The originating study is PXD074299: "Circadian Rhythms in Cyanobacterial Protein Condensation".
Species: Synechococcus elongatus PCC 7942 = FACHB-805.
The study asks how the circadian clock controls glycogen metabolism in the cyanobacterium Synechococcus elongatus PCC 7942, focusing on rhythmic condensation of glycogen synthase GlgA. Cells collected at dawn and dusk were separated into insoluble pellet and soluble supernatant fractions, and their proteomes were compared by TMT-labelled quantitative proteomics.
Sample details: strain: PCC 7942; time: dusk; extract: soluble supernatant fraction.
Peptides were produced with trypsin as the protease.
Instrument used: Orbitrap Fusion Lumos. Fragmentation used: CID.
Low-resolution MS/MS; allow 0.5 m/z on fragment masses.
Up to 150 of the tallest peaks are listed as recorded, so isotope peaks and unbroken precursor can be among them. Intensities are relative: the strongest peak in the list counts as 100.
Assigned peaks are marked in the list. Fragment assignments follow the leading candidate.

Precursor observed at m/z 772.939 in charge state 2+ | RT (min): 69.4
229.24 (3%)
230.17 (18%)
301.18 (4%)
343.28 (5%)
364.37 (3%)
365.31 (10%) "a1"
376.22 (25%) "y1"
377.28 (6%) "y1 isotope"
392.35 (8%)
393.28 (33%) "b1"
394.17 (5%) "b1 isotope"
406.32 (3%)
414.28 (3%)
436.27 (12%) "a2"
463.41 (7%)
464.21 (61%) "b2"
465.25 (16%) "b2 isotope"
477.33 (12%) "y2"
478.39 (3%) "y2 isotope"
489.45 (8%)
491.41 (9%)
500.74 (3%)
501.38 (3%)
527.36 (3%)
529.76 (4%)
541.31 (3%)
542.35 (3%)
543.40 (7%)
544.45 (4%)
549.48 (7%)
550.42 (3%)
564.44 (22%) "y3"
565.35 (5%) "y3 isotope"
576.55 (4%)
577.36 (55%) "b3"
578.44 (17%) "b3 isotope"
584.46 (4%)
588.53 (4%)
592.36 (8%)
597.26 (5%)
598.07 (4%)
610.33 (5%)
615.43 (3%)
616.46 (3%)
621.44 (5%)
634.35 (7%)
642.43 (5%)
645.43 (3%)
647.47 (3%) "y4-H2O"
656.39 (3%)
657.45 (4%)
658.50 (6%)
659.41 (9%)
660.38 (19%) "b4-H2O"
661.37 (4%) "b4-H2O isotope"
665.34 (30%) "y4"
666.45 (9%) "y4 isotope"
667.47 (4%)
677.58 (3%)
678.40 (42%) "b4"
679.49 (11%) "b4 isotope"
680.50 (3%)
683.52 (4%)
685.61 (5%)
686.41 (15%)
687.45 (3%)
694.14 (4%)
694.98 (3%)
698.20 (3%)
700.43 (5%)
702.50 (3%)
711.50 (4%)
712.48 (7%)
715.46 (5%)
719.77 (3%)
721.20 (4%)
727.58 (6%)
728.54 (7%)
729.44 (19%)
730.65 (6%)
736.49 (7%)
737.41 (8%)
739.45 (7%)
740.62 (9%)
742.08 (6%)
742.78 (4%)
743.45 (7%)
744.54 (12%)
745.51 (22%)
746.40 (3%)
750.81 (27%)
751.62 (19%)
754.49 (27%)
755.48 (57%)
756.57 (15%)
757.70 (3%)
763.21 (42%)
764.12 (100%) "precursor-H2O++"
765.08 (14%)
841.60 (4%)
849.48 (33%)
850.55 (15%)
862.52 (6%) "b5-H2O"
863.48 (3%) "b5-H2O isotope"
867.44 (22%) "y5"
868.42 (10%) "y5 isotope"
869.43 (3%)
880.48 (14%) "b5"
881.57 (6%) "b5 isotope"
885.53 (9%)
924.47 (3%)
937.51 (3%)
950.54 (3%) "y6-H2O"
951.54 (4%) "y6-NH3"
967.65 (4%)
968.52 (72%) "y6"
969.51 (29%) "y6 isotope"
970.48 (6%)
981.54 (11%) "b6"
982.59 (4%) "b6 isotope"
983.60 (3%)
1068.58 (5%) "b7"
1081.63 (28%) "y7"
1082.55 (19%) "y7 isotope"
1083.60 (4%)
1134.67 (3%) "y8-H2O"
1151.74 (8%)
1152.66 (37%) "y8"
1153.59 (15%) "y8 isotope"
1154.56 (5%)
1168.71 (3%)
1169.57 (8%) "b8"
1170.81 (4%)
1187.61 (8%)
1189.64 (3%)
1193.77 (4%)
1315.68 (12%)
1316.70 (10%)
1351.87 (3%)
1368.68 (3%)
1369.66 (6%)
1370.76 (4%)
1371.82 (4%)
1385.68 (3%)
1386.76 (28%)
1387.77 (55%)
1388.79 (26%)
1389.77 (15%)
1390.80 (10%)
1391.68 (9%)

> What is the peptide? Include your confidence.
[TMT6plex]-YAITW[Oxidation]TSTK[TMT6plex]
Assignment confidence: 90%
Also possible: nothing close

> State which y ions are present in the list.
y1, y2, y3, y4, y5, y6, y7 and y8.